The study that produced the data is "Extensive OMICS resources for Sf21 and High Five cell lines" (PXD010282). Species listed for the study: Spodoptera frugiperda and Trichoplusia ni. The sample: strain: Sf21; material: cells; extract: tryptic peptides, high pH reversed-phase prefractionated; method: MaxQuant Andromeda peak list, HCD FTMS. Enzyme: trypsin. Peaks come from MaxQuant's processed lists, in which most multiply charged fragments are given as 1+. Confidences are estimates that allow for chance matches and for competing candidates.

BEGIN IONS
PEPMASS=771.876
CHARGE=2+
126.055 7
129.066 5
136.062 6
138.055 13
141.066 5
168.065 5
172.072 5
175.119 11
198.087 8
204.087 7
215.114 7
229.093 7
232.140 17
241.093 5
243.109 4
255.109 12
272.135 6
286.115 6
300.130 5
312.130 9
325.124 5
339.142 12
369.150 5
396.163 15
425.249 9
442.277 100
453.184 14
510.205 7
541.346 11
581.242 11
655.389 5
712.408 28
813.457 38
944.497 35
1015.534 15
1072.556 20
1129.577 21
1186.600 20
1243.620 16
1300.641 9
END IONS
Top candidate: GAGGGGGGGAMTGNVPIGR
Posterior probability: 99%
Modified residues: none | Bond coverage: 15 of 18 | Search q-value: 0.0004 | Taxon: Spodoptera frugiperda | Residues the ladder does not order: G1-A2, P16-I17
Annotated peaks:
| m/z | ion |
|---|---|
| 129.07 | b2 |
| 172.07 | internal GN |
| 175.12 | y1 |
| 215.11 | y2-17 |
| 229.09 | internal GGGG |
| 232.14 | y2 |
| 243.11 | b4 |
| 272.14 | a5 |
| 300.13 | b5 |
| 339.14 | b6-18 |
| 396.16 | b7-18 |
| 425.25 | y4-17 |
| 442.28 | y4 |
| 453.18 | b8-18 |
| 510.21 | b9-18 |
| 541.35 | y5 |
| 581.24 | b10-18 |
| 655.39 | y6 |
| 712.41 | y7 |
| 813.46 | y8 |
| 944.50 | y9 |
| 1015.53 | y10 |
| 1072.56 | y11 |
| 1129.58 | y12 |
| 1186.60 | y13 |
| 1243.62 | y14 |
| 1300.64 | y15 |